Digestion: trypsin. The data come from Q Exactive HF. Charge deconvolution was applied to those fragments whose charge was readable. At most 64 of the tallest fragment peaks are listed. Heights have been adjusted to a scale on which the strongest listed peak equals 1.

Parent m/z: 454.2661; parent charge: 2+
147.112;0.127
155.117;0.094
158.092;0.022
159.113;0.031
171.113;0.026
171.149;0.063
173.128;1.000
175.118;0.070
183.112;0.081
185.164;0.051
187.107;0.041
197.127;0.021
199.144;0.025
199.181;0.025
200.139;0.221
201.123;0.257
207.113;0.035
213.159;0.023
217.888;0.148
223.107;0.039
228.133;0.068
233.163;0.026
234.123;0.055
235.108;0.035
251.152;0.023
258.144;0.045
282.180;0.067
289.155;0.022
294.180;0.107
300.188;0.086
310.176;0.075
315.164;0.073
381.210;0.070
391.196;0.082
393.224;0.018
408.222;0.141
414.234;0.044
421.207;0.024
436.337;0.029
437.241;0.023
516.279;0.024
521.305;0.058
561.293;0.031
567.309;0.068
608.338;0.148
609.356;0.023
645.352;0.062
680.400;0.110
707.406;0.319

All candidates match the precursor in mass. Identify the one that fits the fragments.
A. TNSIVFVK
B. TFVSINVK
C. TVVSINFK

It's C: TVVSINFK.

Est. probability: 99%
Fragment annotation: y1 at 147.112 | VS-CO internal at 159.113 | VV-CO internal at 171.149 | a2 at 173.128 | b2-H2O at 183.112 | VS internal at 187.107 | VV internal at 199.144 | IN-CO internal at 200.139 | b2 at 201.123 | IN internal at 228.133 | b3-H2O at 282.180 | y2 at 294.180 | b3 at 300.188 | SIN internal at 315.164 | y3-NH3 at 391.196 | y3 at 408.222 | VSIN internal at 414.234 | y4 at 521.305 | y5 at 608.338 | y6 at 707.406